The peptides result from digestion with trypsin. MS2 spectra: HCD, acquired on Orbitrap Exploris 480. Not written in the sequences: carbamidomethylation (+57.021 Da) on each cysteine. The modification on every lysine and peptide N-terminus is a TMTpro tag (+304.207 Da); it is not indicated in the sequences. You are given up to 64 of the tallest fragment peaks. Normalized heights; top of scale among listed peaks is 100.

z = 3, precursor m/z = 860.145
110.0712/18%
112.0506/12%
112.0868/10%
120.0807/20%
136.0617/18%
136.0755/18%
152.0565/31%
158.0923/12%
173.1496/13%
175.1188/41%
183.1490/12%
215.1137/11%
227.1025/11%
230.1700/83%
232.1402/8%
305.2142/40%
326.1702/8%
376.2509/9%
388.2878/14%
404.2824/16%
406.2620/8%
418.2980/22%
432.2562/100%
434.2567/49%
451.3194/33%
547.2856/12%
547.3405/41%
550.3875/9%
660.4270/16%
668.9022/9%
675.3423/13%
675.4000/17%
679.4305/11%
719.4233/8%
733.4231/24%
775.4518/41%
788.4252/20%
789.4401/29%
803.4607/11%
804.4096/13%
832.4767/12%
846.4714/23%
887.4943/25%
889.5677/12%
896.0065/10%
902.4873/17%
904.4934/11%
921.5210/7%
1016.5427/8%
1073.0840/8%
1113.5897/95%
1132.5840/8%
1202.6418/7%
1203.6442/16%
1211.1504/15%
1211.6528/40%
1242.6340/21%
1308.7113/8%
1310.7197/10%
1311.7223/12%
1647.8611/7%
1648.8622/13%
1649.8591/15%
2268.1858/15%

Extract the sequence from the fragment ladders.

Taking the precursor at m/z 860.145 with its charge of 3+, we get a neutral mass of 2577.413 Da.

y series read C-terminus first; origin at water plus a proton (19.018):
y1 175.1188: +156.1010 = R
y2 232.1402: +57.0214 = G
y4 432.2562: +200.1160 = a gap that could be L/I + S, or T + V
y5 547.2856: +115.0294 = D
y6 675.3423: +128.0567 = Q
y7 788.4252: +113.0829 = L/I
y8 887.4943: +99.0691 = V
y9 1016.5427: +129.0484 = E
y10 1113.5897: +97.0470 = P
y11 1242.6340: +129.0443 = E
Gap from the last y ion to MH+: 1335.79 = residues not identified by this step

The b ladder begins at 1.007 (a proton) and is read from the N-terminus:
b1 434.2567: +433.2494 = E with the terminal +304.21
b2 547.3405: +113.0838 = L/I
b3 660.4270: +113.0865 = L/I
b4 775.4518: +115.0248 = D
b5 904.4934: +129.0416 = E

Between the cleavages of b 904.4934 and y 1242.6340, by the precursor mass: 432.30 = K(+304.21)

These steps get as far as ELLDEKEPEVLQD{200.1160}GR, leaving the gaps open. L is written for L/I.

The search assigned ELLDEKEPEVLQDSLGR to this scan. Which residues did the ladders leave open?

200.1160: SL, 200.116 by calculation
The whole peptide comes to 2577.415 Da, against 2577.413 measured.

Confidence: 99%
Ions assigned: 175.1188 -> y1 +R | 232.1402 -> y2 +G | 432.2562 -> y4 +SL | 547.2856 -> y5 +D | 675.3423 -> y6 +Q | 788.4252 -> y7 +L | 887.4943 -> y8 +V | 1016.5427 -> y9 +E | 1113.5897 -> y10 +P | 1242.6340 -> y11 +E | 902.4873 -> y13++ +EK | 1073.0840 -> y16++ +LLD | 434.2567 -> b1 +E | 547.3405 -> b2 +L | 660.4270 -> b3 +L | 775.4518 -> b4 +D | 904.4934 -> b5 +E | 668.9022 -> b6++ +K | 733.4231 -> b7++ +E | 846.4714 -> b9++ +PE | 896.0065 -> b10++ +V | 158.0923 -> y1-NH3 | 215.1137 -> y2-NH3 | 406.2620 -> a1 | 227.1025 -> internal EP | 326.1702 -> internal PEV | 112.0868 -> Imm-R-NH3 | 305.2142 -> cleaved tag